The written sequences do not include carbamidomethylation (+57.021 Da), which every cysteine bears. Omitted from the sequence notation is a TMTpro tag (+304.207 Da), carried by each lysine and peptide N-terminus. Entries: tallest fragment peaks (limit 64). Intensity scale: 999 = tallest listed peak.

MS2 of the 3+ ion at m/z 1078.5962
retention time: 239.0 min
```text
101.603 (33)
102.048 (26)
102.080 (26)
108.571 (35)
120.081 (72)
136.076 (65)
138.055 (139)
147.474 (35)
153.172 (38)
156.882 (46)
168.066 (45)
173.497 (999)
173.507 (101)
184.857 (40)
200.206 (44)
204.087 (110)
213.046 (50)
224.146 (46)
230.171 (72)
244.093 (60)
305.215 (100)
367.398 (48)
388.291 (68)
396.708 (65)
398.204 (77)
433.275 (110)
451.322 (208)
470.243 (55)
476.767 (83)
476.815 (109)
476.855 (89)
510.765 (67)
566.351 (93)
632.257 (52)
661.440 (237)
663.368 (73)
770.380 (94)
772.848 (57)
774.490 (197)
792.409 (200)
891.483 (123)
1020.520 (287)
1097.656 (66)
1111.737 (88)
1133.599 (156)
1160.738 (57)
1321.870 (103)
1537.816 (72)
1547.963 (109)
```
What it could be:
* QETEVELYNEFPEPIKLDK (prob. 99%)
Modified residues: only the fixed ones
Elemental formula: C129[13C]21H236N26[15N]6O45
Explained intensity: 44%
Cleavages seen: 11 of 18
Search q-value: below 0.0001
Protein match: Ras-related protein Rab-7a (Rab7a, P51150)
Protein positions: 176-194
Order not fixed by the main ion series: E2-T3, Y8-F11, P12-E13, P14-I15, K16-L17
Assigned peaks: 120.081 immonium F, 136.076 immonium Y, 244.093 int(NE), 305.215 cleaved tag, 433.275 b1, 451.322 y1, 566.351 y2, 661.440 y6^2, 663.368 b3, 774.490 y8^2, 792.409 b4, 891.483 b5, 1020.520 b6, 1111.737 y4, 1133.599 b7, 1321.870 y6, 1547.963 y8

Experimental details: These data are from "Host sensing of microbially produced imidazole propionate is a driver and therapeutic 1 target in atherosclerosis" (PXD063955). Taxon: Mus musculus. Digested with trypsin. Which instrument and fragmentation? Orbitrap Fusion and HCD.